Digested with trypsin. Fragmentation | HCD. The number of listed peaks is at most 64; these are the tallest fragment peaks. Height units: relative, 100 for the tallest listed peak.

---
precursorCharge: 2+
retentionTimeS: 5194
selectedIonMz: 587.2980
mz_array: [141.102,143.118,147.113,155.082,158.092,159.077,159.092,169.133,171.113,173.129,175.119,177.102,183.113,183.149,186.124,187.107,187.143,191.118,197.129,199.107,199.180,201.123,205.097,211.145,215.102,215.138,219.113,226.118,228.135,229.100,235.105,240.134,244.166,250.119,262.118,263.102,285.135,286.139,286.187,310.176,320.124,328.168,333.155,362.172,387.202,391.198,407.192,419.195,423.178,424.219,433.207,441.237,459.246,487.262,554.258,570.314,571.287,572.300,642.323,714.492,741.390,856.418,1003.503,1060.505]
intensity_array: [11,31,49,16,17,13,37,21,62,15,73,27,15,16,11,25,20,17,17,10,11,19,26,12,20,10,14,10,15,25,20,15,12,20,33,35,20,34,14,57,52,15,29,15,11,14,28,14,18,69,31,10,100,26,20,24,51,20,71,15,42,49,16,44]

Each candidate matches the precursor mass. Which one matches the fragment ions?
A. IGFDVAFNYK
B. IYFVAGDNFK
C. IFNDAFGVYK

A, peptide IGFDVAFNYK. Ion types: b and y; matched: 10 for A, 3 for B and 3 for C.

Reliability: 0.99
Annotated peaks:
mz,ion
143.118,a(2)
147.113,y(1)
171.113,b(2)
286.139,int. DVA
310.176,y(2)
320.124,int. GFD
333.155,int. AFN
362.172,int. FDV
407.192,y(3)-17
419.195,int. GFDV
424.219,y(3)
433.207,b(4)
554.258,y(4)-17
571.287,y(4)
642.323,y(5)
741.390,y(6)
856.418,y(7)
1060.505,y(9)